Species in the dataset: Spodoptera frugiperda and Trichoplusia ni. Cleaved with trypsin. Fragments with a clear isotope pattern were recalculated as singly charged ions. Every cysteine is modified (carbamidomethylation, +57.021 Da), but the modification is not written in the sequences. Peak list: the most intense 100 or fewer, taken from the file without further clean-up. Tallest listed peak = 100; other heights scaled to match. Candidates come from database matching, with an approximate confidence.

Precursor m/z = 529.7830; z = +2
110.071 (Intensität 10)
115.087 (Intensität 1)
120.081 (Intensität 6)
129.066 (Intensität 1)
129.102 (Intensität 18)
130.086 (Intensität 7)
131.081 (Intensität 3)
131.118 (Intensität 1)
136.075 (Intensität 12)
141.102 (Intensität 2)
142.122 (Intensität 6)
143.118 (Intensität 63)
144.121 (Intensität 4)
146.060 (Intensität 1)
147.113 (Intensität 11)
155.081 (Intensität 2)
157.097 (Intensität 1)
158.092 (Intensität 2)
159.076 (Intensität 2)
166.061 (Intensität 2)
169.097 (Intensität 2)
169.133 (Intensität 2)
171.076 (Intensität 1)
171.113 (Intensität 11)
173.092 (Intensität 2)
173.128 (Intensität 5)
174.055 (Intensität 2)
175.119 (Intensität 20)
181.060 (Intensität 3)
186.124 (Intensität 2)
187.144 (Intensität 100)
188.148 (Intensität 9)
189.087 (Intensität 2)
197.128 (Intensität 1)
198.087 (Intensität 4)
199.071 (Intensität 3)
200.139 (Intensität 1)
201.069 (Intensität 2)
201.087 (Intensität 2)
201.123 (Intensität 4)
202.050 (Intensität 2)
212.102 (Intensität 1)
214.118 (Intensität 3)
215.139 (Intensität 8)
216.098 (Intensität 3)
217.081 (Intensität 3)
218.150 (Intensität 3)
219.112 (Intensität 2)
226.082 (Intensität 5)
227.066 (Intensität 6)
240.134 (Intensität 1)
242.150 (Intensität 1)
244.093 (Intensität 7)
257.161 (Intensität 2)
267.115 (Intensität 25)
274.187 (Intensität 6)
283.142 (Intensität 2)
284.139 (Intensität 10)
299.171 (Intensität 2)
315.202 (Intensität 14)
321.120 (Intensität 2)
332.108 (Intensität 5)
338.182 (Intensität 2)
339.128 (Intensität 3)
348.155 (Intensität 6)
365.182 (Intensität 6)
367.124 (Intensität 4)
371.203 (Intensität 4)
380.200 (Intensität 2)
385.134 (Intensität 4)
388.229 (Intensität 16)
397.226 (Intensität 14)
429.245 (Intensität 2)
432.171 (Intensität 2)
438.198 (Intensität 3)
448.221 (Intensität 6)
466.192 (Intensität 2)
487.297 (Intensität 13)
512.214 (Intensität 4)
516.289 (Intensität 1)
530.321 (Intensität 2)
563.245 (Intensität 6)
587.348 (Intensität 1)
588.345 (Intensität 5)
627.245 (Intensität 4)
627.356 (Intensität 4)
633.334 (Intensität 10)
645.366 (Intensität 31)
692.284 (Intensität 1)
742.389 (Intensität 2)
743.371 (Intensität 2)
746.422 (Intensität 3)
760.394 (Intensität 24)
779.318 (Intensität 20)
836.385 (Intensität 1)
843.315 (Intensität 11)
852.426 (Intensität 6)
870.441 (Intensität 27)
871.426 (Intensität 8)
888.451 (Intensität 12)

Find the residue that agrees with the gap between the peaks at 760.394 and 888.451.
For a gap of 128.057, the match is glutamine (Q), with residue mass 128.059.

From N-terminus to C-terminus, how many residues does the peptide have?
10 residues.

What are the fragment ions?
* 143.12 = a2
* 645.37 = y6
* 870.44 = y8-H2O
* 760.39 = y7
* 175.12 = y1
* 388.23 = y3
* 487.30 = y4
* 888.45 = y8
* 171.11 = b2
* 871.43 = y8-NH3
* 274.19 = y2
* 588.35 = y5
* 371.20 = y3-NH3
* 144.12 = a2 M+1
* 627.36 = y6-H2O
* 158.09 = y1-NH3
* 257.16 = y2-NH3
* 743.37 = y7-NH3
* 299.17 = b3
* 742.39 = y7-H2O

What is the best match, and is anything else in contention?
GIQDGTVNVR
Confidence in the match: secure

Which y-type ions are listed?
y1, y2, y3, y4, y5, y6, y7 and y8.

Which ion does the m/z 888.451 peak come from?
The peak at m/z 888.451 is assigned to y8, which represents the last 8 residues (QDGTVNVR), charge 1+.

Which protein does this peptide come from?
SFRICE_001080 (SFRICE_001080, A0A2H1VA44, Spodoptera frugiperda), residues 533 to 542; number of other genes with the same peptide: 2.